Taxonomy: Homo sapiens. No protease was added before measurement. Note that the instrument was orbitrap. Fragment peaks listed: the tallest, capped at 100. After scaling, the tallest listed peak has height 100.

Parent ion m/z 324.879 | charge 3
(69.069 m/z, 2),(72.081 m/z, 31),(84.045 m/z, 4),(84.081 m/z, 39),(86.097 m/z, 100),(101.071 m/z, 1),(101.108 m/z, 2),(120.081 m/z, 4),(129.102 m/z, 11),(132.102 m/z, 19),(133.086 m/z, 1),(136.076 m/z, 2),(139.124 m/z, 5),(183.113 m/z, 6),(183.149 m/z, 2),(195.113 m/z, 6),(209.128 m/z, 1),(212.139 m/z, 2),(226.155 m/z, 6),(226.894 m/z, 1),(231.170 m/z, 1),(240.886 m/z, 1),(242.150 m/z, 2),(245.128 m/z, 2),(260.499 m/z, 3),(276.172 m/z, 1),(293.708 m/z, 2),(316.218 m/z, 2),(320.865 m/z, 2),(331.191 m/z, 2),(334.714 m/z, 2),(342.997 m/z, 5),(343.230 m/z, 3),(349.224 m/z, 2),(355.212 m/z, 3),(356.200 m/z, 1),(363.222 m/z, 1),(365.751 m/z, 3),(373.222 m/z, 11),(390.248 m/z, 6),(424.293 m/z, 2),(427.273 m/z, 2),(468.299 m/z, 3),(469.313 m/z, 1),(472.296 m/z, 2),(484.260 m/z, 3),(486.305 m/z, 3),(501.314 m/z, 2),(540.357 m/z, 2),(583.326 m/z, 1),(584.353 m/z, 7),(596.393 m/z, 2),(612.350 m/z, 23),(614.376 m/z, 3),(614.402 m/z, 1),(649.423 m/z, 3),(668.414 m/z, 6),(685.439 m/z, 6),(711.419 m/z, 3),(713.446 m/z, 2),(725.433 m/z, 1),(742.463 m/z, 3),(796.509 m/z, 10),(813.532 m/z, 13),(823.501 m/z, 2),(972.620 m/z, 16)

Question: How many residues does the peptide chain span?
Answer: Residues: 8.

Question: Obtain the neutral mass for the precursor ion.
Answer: Mass (neutral) 971.615 Da, computed as (m/z − 1.00728) × 3.

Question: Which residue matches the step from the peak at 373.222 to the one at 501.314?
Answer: With a residue mass of 128.095, lysine (K) matches the gap of 128.092.

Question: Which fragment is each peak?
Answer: V immonium (72.081); Q-NH3 immonium (84.045); K-NH3 immonium (84.081); L/I immonium (86.097); Q immonium (101.071); a1 (101.108); F immonium (120.081); y1 (132.102); b2-NH3 (209.128); b2 (226.155); y2 (231.170); int(IQ) (242.150); int(PF) (245.128); int(FK) (276.172); b3-H2O (355.212); b3-NH3 (356.200); b6-NH3^2 (363.222); b3 (373.222); int(KIQV) (469.313); int(PFKI) (486.305); b4 (501.314); b5-H2O (596.393); b5 (614.402); b6-NH3 (725.433); b6 (742.463); precursor (972.620)

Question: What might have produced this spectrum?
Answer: KPFKIQVL (prob. 99%)

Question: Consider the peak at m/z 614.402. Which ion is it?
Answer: The signal at m/z 614.402 corresponds to b5, namely the first 5 residues (KPFKI), charge 1+.

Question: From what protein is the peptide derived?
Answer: Galectin-3 (LGALS3, P17931), residues 196 to 203.

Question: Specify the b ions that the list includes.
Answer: b2, b3, b4, b5 and b6.